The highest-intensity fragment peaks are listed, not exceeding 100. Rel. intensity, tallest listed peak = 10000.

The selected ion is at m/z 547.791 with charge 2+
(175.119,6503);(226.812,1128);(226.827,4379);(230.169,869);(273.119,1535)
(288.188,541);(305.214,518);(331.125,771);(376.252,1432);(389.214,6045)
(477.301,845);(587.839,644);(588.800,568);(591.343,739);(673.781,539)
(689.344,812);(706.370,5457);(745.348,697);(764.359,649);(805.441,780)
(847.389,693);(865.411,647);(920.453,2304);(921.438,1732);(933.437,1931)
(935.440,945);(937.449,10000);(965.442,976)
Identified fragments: 175.119 = y1, 273.119 = y2-NH3, 305.214 = intact tag, 331.125 = internal-TND, 376.252 = b1, 389.214 = y3, 477.301 = b2, 591.343 = b3, 689.344 = b4-NH3, 706.370 = b4, 805.441 = b5
Interpretation: (+304.21)-ATNDVDR
Confidence in the match: very strong, 99%
Also possible: none
Modified residues: a TMTpro tag on the N-terminus | Calculated monoisotopic mass: 1093.5688 Da

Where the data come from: Digestion enzyme: trypsin. The spectra were recorded on Orbitrap Fusion Lumos.